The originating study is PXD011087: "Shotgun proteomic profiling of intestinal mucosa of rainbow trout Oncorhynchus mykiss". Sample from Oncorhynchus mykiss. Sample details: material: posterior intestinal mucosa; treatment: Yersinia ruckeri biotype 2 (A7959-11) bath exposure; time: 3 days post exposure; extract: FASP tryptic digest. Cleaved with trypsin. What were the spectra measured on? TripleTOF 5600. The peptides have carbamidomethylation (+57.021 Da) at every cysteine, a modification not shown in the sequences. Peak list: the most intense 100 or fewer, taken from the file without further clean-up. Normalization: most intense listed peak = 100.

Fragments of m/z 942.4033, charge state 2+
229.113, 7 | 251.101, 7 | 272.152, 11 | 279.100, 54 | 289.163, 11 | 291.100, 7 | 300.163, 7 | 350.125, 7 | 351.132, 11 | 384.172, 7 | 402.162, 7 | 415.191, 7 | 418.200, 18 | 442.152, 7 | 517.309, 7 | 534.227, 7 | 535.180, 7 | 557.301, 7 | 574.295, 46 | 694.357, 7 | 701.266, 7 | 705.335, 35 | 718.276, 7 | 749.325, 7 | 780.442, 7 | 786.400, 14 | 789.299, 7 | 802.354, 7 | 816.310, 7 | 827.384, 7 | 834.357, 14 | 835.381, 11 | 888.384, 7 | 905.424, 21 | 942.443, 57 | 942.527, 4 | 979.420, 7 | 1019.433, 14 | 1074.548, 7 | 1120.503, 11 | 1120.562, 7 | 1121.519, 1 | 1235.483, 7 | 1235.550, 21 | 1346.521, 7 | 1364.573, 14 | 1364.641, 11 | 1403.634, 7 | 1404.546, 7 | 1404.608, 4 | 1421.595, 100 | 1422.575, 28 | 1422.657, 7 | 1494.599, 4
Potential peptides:
#1 YDALGEDTNAEMGVENR, probability 99%
Molecular formula: C76H118N22O32S; Monoisotopic mass: 1882.8003 Da; Error: -4.4 ppm; Bonds covered: 10 of 16; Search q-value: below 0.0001; Observed mass: 1882.792 Da
Peak assignments: 289.16: y2 | 418.20: y3 | 574.30: y5 | 705.34: y6 | 905.42: y8 | 1120.50: y10 | 1235.55: y11 | 1364.57: y12 | 1421.60: y13 | 279.10: b2 | 979.42: b9 | 888.38: y8-NH3 | 1404.55: y13-NH3 | 251.10: a2 | 402.16: int(DTNA)